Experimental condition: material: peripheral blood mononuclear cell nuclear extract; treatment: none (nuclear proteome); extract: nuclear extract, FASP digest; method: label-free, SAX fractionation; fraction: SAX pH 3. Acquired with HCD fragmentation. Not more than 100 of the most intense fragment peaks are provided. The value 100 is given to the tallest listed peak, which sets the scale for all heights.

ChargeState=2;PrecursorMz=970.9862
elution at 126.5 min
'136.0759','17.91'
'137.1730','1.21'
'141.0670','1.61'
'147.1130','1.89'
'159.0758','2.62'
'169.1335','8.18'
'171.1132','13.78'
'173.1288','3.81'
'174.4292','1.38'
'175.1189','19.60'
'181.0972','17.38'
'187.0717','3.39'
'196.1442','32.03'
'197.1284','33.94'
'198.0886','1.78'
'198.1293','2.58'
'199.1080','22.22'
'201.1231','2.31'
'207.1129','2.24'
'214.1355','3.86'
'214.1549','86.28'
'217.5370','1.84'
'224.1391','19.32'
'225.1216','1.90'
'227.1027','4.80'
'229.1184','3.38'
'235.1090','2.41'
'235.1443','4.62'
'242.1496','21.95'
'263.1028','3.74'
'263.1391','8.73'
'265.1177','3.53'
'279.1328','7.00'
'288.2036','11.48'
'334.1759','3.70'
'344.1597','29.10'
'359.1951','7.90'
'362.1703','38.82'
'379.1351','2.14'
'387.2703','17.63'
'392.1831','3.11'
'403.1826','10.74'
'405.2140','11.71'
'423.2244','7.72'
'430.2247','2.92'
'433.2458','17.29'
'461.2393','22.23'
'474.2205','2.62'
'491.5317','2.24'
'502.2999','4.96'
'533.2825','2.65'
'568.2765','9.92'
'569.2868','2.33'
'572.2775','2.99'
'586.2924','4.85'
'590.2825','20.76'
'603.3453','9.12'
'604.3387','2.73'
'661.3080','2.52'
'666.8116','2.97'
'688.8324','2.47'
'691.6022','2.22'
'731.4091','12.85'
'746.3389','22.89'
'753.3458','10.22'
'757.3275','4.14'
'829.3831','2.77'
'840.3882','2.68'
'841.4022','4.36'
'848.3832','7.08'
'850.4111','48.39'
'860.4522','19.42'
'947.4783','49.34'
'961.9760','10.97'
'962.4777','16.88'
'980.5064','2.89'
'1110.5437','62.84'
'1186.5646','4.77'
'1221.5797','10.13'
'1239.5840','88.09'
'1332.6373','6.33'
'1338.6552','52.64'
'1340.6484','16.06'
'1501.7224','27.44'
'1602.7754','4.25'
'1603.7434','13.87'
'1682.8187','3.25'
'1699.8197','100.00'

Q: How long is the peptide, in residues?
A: Number of residues: 16.

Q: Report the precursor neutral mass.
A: A neutral mass of 1939.958 Da follows from (m/z − 1.00728) × 2.

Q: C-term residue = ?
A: R, that is, arginine.

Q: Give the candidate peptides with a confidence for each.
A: {"QIPTYVEYSEQTDVLR": "confident"}

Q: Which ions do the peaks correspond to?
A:
immonium Y	136.0759
int PT-CO	171.1132
y1	175.1189
int PT-H2O	181.0972
int PT	199.1080
int VE-CO	201.1231
a2	214.1549
b2-H2O	224.1391
b2-NH3	225.1216
int VE	229.1184
int YV-CO	235.1443
b2	242.1496
int YV	263.1391
int TY	265.1177
y2	288.2036
int PTY-H2O	344.1597
int PTY	362.1703
y3	387.2703
int YVE	392.1831
b4-NH3	423.2244
int PTYV	461.2393
y4	502.2999
b5-NH3	586.2924
int PTYVE	590.2825
y5	603.3453
y11-NH3^2	661.3080
y6	731.4091
int PTYVEY	753.3458
y14-H2O^2	841.4022
y14^2	850.4111
y7	860.4522
y8	947.4783
parent-H2O^2	961.9760
parent-NH3^2	962.4777
y9	1110.5437
y10-H2O	1221.5797
y10	1239.5840
y11	1338.6552
y12	1501.7224
y13	1602.7754
y14	1699.8197

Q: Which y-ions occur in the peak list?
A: y1, y2, y3, y4, y5, y6, y7, y8, y9, y10, y11, y12, y13 and y14.

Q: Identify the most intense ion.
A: The ion y14 accounts for m/z 1699.8197: the last 14 residues (PTYVEYSEQTDVLR), charge 1+.

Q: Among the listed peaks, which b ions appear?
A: b2.

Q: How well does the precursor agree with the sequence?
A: The expected m/z is 970.9836, making the error +2.6 ppm.